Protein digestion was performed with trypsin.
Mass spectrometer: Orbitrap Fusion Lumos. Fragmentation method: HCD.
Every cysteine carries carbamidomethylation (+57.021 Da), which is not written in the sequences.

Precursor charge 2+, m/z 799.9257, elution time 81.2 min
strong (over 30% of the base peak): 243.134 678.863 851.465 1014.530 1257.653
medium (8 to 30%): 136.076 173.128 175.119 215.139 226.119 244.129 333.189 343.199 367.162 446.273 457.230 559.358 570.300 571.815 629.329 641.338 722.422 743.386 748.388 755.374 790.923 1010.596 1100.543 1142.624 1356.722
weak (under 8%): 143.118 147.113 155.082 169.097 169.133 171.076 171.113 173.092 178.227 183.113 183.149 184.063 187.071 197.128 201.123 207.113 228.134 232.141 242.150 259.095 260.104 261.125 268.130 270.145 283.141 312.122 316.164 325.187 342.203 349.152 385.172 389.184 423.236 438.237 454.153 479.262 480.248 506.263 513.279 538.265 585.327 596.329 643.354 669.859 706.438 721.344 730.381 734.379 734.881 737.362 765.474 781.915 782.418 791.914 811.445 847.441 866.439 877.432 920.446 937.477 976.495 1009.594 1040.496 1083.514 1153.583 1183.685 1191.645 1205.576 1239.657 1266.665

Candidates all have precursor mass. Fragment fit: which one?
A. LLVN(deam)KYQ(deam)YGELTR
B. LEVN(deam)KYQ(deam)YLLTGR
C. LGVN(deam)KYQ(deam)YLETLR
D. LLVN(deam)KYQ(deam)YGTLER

B, that is, LEVN(deam)KYQ(deam)YLLTGR. Number of matched b and y ions: 2 for A, 24 for B, 3 for C and 2 for D.

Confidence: 99%
Peak annotations: y8 1014.530, b2 243.134, y7 851.465, y10 1257.653, y11^2 678.863, y9 1142.624, y6 722.422, a2 215.139, y9^2 571.815, immonium Y 136.076, y11 1356.722, y1 175.119, y10^2 629.329, int(N(deam)K) 244.129, b6 748.388, y4 446.273, y5 559.358, y12^2 743.386, precursor-H2O^2 790.923, b4 457.230, y3 333.189, int(VN(deam)K) 343.199, b5 585.327, y2 232.141, b7 877.432, int(VN(deam)KY) 506.263, b9 1153.583, b3 342.203, y12-H2O^2+i 734.881, b8 1040.496, b10 1266.665, b6-H2O 730.381, y12-H2O^2 734.379, y11-H2O^2 669.859, y3-NH3 316.164